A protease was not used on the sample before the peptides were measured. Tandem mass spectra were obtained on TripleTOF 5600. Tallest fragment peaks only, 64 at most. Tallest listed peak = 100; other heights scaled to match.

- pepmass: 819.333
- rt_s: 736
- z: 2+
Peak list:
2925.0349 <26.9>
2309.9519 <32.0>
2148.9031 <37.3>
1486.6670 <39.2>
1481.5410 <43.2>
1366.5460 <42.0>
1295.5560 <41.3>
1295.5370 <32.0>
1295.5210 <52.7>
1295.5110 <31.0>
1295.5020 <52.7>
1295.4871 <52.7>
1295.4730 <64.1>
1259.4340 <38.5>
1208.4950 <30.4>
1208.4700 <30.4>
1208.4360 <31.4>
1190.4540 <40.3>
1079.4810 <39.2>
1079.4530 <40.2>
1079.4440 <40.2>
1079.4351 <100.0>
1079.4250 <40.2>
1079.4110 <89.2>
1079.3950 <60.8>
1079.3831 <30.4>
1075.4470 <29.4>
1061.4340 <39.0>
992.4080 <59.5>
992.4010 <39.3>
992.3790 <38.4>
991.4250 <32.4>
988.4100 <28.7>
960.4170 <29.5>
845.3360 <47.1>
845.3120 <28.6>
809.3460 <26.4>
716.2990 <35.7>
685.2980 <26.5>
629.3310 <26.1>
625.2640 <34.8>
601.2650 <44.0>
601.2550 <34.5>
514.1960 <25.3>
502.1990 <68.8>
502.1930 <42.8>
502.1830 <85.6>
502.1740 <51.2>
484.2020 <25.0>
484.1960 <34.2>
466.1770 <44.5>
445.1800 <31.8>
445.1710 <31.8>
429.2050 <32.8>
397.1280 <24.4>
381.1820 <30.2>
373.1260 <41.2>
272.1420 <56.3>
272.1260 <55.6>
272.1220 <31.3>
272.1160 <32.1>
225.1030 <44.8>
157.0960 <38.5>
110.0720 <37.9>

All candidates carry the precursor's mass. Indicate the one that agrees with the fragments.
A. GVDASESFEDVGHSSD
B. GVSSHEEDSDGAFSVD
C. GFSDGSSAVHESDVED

GVDASESFEDVGHSSD, listed as A. Counting the matched b and y ions gives 13 for A, 2 for B and 0 for C.

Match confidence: near certain
Fragment ions: immonium H (110.0720), b2 (157.0960), b3 (272.1260), y4 (445.1710), y5-H2O (484.1960), y5 (502.1930), y6 (601.2550), y7 (716.2990), y8 (845.3360), y9 (992.4010), y10-H2O (1061.4340), y10 (1079.4250), y11-H2O (1190.4540), y11 (1208.4700), y12 (1295.5020), y13 (1366.5460), y14 (1481.5410)